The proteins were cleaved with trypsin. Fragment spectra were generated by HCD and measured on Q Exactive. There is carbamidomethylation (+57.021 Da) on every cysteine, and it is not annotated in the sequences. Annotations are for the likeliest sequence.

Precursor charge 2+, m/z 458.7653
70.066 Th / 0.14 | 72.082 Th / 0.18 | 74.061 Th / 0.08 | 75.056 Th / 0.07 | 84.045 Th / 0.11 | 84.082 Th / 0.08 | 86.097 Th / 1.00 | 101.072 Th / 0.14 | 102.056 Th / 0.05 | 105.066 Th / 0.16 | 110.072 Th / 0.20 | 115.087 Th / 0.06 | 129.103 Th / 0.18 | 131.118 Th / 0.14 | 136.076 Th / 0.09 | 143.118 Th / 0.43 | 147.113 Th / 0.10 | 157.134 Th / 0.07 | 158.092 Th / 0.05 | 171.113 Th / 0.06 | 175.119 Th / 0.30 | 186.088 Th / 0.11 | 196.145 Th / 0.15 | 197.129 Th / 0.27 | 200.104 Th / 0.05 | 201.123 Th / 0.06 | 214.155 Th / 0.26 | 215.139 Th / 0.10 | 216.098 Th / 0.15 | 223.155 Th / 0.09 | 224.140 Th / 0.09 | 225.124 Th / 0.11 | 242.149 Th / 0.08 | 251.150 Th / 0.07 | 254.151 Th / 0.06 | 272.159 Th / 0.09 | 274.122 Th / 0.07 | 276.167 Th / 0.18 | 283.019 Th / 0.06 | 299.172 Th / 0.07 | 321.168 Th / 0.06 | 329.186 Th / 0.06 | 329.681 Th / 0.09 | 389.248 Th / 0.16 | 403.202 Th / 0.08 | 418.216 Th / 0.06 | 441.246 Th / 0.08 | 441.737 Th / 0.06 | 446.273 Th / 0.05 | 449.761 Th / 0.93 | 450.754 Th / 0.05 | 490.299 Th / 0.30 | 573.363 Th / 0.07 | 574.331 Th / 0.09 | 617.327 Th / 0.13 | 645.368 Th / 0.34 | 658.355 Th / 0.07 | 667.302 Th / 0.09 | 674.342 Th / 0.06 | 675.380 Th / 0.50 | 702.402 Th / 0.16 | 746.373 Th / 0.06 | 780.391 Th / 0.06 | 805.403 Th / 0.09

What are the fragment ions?
- y1 +R, 175.119
- y2 +T, 276.167
- y3 +L, 389.248
- y4 +T, 490.299
- y6 +GQ, 675.380
- b2 +QL, 242.149
- b3 +G, 299.172
- y1-NH3, 158.092
- y6-NH3, 658.355
- y6-H2O^2, 329.186
- y6-NH3^2, 329.681
- b2-H2O, 224.140
- b2-NH3, 225.124
- a1, 101.072
- a2, 214.155
- p-H2O^2, 449.761
- int LG-CO, 143.118
- int LG, 171.113
- int GQ, 186.088
- int TL-H2O, 197.129
- int TL, 215.139
- imm(T), 74.061
- imm(Q-NH3), 84.045
- imm(L/I), 86.097

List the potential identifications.
QLGQTLTR
Confidence: 99%